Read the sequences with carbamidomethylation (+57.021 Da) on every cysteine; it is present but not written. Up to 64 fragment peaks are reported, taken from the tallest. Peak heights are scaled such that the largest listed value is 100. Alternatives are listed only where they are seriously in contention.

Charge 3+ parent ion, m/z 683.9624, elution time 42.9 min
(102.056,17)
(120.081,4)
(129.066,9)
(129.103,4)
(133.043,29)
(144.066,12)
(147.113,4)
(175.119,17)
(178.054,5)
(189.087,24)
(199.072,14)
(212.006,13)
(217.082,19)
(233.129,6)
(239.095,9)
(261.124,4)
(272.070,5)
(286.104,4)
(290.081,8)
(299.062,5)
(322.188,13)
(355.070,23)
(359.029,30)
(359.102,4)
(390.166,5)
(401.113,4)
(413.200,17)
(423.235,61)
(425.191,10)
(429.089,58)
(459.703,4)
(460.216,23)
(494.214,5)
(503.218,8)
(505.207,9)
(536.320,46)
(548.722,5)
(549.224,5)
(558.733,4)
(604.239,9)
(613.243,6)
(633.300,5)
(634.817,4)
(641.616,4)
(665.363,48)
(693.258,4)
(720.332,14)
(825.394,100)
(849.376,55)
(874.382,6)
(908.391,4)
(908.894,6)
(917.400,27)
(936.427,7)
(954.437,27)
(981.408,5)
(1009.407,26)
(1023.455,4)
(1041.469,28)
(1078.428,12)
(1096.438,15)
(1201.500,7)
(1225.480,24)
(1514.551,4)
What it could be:
1. DTSRPYECSECEITFR - almost certain, 99%
Modifications: only the fixed ones; Monoisotopic mass: 2048.8568 Da; Error: +4.2 ppm; Backbone bonds with an ion: 12 of 15; Organism: Homo sapiens; Precursor neutral mass: 2048.865 Da
Fragment matches:
(102.056,17) "immonium E"
(120.081,4) "immonium F"
(129.066,9) "none"
(129.103,4) "none"
(133.043,29) "immonium C(cam)"
(144.066,12) "none"
(147.113,4) "none"
(175.119,17) "y1"
(178.054,5) "none"
(189.087,24) "a2"
(199.072,14) "b2-18"
(212.006,13) "none"
(217.082,19) "b2"
(233.129,6) "internal PY-28"
(239.095,9) "none"
(261.124,4) "internal PY"
(272.070,5) "internal EC-18"
(286.104,4) "b3-18"
(290.081,8) "internal EC"
(299.062,5) "none"
(322.188,13) "y2"
(355.070,23) "none"
(359.029,30) "none"
(359.102,4) "none"
(390.166,5) "internal PYE"
(401.113,4) "none"
(413.200,17) "y6^2+"
(423.235,61) "y3"
(425.191,10) "b7^2+"
(429.089,58) "none"
(459.703,4) "none"
(460.216,23) "b4"
(494.214,5) "none"
(503.218,8) "none"
(505.207,9) "b8^2+"
(536.320,46) "y4"
(548.722,5) "b9^2+"
(549.224,5) "b9^2+ iso1"
(558.733,4) "none"
(604.239,9) "b10-18^2+"
(613.243,6) "b10^2+"
(633.300,5) "none"
(634.817,4) "none"
(641.616,4) "none"
(665.363,48) "y5"
(693.258,4) "b11^2+"
(720.332,14) "b6"
(825.394,100) "y6"
(849.376,55) "b7"
(874.382,6) "none"
(908.391,4) "y14-18^2+"
(908.894,6) "y14-17^2+"
(917.400,27) "y14^2+"
(936.427,7) "y7-18"
(954.437,27) "y7"
(981.408,5) "a8"
(1009.407,26) "b8"
(1023.455,4) "y8-18"
(1041.469,28) "y8"
(1078.428,12) "b9-18"
(1096.438,15) "b9"
(1201.500,7) "y9"
(1225.480,24) "b10"
(1514.551,4) "b12"

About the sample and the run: Origin (species): Homo sapiens. Recorded for this sample: strain: U2OS; material: cells; method: Q Exactive HF; fraction: F1. The proteins were cleaved with trypsin. Precursors were fragmented using HCD.